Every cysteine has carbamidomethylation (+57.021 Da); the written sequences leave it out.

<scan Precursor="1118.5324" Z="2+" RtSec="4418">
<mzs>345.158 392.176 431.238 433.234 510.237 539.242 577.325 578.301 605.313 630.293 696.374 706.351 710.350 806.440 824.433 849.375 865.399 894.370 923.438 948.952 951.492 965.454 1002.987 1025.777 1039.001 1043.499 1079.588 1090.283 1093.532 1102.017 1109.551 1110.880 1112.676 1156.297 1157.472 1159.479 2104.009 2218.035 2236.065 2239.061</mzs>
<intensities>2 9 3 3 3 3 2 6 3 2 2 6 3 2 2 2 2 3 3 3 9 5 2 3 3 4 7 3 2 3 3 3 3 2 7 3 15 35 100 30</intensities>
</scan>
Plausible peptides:
1. LNFTFTVQKPEYDNFTGTN	0.90
PTMs: none | Molecular formula: C102H146N24O33 | Share of listed intensity explained: 53% | Cleavages seen: 5 of 18 | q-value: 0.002 | Specificity: one end was not made by the enzyme | Residues whose order the peaks leave open: L1-Q8, P10-N14, T16-T18
Fragment matches: 392.176 is y4 | 539.242 is y5 | 1157.472 is y10 | 951.492 is b8 | 1079.588 is b9 | 2104.009 is b18 | 605.313 is b5-H2O | 706.351 is b6-H2O | 1043.499 is b18-H2O++ | 2236.065 is precursor | 510.237 is int(NFTF)

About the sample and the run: The biological source of the sample is Flavobacterium johnsoniae. The proteins had been digested by trypsin. What were the spectra measured on? timsTOF Pro.